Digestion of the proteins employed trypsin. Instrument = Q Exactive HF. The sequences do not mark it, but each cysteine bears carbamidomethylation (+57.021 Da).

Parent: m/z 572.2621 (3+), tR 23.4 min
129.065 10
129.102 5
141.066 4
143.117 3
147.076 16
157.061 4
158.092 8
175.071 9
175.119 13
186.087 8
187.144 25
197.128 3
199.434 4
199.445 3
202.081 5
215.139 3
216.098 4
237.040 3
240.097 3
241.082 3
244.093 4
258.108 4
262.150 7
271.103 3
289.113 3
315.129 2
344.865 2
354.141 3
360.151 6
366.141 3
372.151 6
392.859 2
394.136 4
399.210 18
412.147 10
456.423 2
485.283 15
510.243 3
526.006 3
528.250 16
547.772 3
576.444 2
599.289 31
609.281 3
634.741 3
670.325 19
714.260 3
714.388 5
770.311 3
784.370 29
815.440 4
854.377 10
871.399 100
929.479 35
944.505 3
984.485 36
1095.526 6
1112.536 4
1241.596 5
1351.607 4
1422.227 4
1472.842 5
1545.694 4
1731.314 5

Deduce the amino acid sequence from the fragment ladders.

Neutral precursor mass: 1713.764 Da, from m/z 572.2621 at charge 3+.

y fragments, read from the C-terminus, starting with one water and one proton (19.018):
y1 175.119: +156.101 = R
y2 262.150: +87.031 = S
y3 399.210: +137.060 = H
y4 528.250: +129.040 = E
y5 599.289: +71.039 = A
y6 670.325: +71.036 = A
y7 784.370: +114.045 = N
y8 871.399: +87.029 = S
y9 984.485: +113.086 = L/I
y10 1112.536: +128.051 = Q
Spacing between the final y ion and MH+: 602.24 = an open gap

Take a proton (1.007) as the start and read the b series from the N-terminus:
b2 175.071: +174.064 = a gap consistent with S + S
b3 289.113: +114.042 = N
b4 360.151: +71.038 = A

The complement of y 1112.536 lies 243.09 from b 360.151: perhaps D + Q, or E + N, or G + W (order unknown)

Partial sequence: (174.064 Da)NA(243.09 Da)QLSNAAEHSR. L stands for leucine or isoleucine, which have the same mass.

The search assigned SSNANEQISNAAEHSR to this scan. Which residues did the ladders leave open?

SS accounts for the 174.064 gap (calc. 174.064).
NE accounts for the 243.09 gap (calc. 243.086).
Whole peptide: calculated 1713.767 Da, measured 1713.764.

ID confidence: 0.99
Fragment ions: 147.076 is a2; 157.061 is b2-H2O; 158.092 is y1-NH3; 175.071 is b2; 175.119 is y1; 186.087 is NA internal; 202.081 is SN internal; 216.098 is NE-CO internal; 240.097 is EQ-H2O internal; 244.093 is NE internal; 258.108 is EQ internal; 262.150 is y2; 271.103 is b3-H2O; 289.113 is b3; 315.129 is ANE internal; 354.141 is EHS internal; 360.151 is b4; 372.151 is NEQ internal; 399.210 is y3; 510.243 is y4-H2O; 528.250 is y4; 547.772 is y10-H2O^2+; 599.289 is y5; 670.325 is y6; 784.370 is y7; 854.377 is y8-NH3; 871.399 is y8; 984.485 is y9; 1112.536 is y10
Probable second peptide in the scan: TINTTQPVNR, charge 2, m/z 572.31; its peaks: 215.139 is b2; 485.283 is y4; 714.388 is y6; 815.440 is y7; 929.479 is y8